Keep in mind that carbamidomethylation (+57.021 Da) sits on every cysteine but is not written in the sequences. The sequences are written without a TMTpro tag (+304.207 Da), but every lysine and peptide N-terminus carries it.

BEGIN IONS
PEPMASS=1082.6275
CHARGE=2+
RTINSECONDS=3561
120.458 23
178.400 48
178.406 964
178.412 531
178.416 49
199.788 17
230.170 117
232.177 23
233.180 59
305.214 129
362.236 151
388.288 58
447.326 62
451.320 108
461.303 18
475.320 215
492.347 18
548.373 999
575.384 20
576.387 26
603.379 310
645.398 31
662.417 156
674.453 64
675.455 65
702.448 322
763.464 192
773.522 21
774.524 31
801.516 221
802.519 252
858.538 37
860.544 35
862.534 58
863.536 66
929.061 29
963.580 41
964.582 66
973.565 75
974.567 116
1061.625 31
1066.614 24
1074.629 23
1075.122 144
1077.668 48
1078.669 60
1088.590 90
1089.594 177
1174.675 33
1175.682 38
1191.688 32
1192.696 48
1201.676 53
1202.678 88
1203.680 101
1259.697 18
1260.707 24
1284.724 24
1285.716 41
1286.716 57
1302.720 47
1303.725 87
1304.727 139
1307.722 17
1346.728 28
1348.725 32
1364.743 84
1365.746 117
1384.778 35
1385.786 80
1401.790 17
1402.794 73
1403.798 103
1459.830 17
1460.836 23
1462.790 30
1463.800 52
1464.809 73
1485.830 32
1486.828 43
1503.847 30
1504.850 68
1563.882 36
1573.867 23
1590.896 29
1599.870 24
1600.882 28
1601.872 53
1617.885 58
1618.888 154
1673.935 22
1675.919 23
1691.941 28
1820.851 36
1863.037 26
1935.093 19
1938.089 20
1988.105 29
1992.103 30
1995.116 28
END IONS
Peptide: GIQVVGDDLTVTNPK
Reliability: 0.99
Elemental formula: C83[13C]14H164N20[15N]4O30
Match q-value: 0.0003
Protein match: Alpha-enolase (ENO1, P06733)
Protein positions: 312-326
Precursor neutral mass: 2163.240 Da
Cleavage: one end was not made by the enzyme
Order not shown by the fragments: none
Marked peaks:
451.320	y1
548.373	y2
662.417	y3
763.464	y4
862.534	y5
963.580	y6
1191.688	y8
362.236	b1
475.320	b2
603.379	b3
702.448	b4
801.516	b5
858.538	b6
973.565	b7
1088.590	b8
1201.676	b9
1302.720	b10
1401.790	b11
1174.675	y8-NH3
1284.724	b10-H2O
1384.778	b11-NH3
1599.870	b13-NH3
447.326	a2
575.384	a3
674.453	a4
773.522	a5
305.214	tag ion
1175.682	y8-NH3 M+1
1600.882	b13-NH3 M+1
1601.872	b13-NH3 M+2

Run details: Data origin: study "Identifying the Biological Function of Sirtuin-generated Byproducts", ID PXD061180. Organism of origin: Homo sapiens. Experimental condition: strain: HCT116; material: cell lysate; extract: soluble fraction after 48-58 °C heat gradient; multiplexed treatments: water control, O-acetyl-ADP-ribose, ADP-ribose, nicotinamide, NAD, AMP (1 mM each). Proteolysis was carried out with trypsin. Spectra were recorded on Orbitrap Fusion Lumos using HCD fragmentation.